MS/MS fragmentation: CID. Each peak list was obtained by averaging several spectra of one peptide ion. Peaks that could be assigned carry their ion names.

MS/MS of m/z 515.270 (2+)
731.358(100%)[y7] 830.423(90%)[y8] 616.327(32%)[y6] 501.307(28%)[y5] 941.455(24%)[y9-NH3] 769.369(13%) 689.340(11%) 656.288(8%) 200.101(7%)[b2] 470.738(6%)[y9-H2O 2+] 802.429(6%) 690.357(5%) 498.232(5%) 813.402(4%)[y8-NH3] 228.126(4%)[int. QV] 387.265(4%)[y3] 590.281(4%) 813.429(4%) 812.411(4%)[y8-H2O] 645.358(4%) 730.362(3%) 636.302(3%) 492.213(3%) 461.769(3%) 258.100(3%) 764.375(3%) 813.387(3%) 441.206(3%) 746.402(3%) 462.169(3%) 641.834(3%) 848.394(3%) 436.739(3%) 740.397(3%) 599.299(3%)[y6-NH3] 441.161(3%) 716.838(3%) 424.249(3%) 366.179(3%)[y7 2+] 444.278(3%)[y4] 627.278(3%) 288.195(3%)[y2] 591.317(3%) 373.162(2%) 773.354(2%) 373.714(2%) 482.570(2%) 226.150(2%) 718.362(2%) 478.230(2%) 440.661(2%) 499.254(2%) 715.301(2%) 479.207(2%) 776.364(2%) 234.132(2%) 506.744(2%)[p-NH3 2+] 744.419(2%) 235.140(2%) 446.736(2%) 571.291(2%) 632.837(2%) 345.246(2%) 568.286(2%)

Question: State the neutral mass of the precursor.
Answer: Neutral mass: 1028.525 Da; formula: (m/z − 1.00728) × 2.

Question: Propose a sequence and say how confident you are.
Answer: AQVDDGGVLR
Assignment confidence: confident, 99%

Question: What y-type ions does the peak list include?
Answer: y2, y3, y4, y5, y6, y7 and y8.